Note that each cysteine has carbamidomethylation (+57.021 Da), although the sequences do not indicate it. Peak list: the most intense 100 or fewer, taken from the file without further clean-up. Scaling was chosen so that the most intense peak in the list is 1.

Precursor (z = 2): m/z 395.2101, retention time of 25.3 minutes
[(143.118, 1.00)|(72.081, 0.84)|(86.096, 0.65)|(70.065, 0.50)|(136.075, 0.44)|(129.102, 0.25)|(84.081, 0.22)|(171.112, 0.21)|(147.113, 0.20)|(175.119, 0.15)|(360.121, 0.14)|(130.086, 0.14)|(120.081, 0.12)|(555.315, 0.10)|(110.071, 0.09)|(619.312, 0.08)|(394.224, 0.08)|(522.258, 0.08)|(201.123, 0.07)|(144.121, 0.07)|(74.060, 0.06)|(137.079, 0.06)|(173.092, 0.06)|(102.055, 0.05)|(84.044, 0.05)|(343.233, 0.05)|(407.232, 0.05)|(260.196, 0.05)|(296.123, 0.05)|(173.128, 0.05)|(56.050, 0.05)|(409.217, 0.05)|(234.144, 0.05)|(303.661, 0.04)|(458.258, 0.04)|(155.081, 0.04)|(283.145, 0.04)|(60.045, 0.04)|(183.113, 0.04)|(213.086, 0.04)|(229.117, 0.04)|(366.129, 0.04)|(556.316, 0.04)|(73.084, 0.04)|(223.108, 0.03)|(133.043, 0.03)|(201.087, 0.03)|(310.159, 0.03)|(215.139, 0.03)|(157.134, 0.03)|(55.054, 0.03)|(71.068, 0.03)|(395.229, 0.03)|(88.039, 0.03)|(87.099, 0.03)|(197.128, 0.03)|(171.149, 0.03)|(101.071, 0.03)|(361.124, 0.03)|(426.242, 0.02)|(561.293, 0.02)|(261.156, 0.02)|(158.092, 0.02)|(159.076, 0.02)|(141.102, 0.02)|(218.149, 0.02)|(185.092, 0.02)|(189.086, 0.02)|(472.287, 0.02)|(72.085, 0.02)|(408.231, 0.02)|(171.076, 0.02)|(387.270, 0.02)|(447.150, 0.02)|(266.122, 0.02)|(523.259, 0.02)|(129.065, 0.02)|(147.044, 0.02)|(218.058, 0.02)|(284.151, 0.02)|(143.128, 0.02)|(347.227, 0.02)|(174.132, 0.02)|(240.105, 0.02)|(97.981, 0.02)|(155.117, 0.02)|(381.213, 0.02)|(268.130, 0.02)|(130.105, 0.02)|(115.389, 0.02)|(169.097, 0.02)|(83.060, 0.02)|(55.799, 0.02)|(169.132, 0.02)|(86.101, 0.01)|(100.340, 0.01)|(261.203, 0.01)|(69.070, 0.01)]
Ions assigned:
* 70.065 = immonium P
* 71.068 = immonium P isotope
* 72.081 = immonium V
* 73.084 = immonium V isotope
* 84.081 = immonium K-NH3
* 86.096 = immonium L/I
* 87.099 = immonium L/I isotope
* 88.039 = immonium D
* 129.102 = y1-H2O
* 130.086 = y1-NH3
* 130.105 = y1-H2O isotope
* 143.118 = a2
* 144.121 = a2 isotope
* 147.113 = y1
* 169.132 = int(VP-CO)
* 171.112 = b2
* 185.092 = int(PD-CO)
* 197.128 = int(VP)
* 213.086 = int(PD)
* 260.196 = y2
* 310.159 = y5++
* 343.233 = y3-CH4SO
* 360.121 = int(PDM(ox))
* 361.124 = int(PDM(ox)) isotope
* 407.232 = y3
* 408.231 = y3 isotope
* 458.258 = y4-CH4SO
* 522.258 = y4
* 523.259 = y4 isotope
* 555.315 = y5-CH4SO
* 556.316 = y5-CH4SO isotope
* 619.312 = y5
Top hit: AVPDM(ox)LK
Confidence: 95%
Formula: C34H60N8O11S | Theoretical neutral mass: 788.4102 Da | Precursor error: -5.8 ppm | Backbone bonds with an ion: 5 of 6 | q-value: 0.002 | Protein: Tudor and KH domain-containing protein (TDRKH, Q9Y2W6) | Location: 504-510 | Measured neutral mass: 788.406 Da | Residues the ladder does not order: A1-V2

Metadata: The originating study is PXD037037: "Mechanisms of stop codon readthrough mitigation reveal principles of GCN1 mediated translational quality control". Species in the dataset: Caenorhabditis elegans and Homo sapiens. Cleavage enzyme: trypsin. Instrument and fragmentation method: Q Exactive HF, HCD.